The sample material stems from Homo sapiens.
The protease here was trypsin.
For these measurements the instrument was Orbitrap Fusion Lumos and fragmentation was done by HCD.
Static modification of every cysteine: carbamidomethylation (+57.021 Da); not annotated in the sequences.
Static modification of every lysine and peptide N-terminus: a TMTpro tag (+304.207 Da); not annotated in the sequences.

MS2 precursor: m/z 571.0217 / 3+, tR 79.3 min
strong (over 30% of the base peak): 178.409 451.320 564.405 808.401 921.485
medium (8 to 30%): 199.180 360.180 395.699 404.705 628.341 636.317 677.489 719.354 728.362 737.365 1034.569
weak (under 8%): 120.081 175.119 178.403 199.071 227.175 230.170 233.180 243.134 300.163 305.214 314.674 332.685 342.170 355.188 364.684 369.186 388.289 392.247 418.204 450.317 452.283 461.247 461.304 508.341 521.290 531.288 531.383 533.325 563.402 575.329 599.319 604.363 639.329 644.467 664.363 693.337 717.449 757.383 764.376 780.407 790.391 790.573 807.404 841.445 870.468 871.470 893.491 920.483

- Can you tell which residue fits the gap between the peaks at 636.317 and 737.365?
  The residue mass of threonine (T) is 101.048, which matches the gap of 101.048.

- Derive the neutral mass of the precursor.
  With 1.00728 as the proton mass, (m/z − 1.00728) × 3 = 1710.043 Da.

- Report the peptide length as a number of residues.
  10 amino acid residues.

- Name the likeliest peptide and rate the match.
  SEDTALLLLK
Reliability: 99%

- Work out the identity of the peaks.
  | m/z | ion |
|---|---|
| 199.18 | internal LL-CO |
| 227.18 | internal LL |
| 305.21 | intact tag |
| 392.25 | b1 |
| 451.32 | y1 |
| 521.29 | b2 |
| 564.41 | y2 |
| 636.32 | b3 |
| 677.49 | y3 |
| 719.35 | b4-H2O |
| 737.37 | b4 |
| 780.41 | a5 |
| 790.39 | b5-H2O |
| 790.57 | y4 |
| 808.40 | b5 |
| 893.49 | a6 |
| 921.49 | b6 |
| 1034.57 | b7 |

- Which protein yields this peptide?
  SEC23-interacting protein (SEC23IP, Q9Y6Y8), residues 976 to 985.

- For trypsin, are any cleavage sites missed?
  No, none.

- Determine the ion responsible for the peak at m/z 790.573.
  Ion: y4. m/z: 790.573. Corresponds to the last 4 residues (LLLK), charge 1+.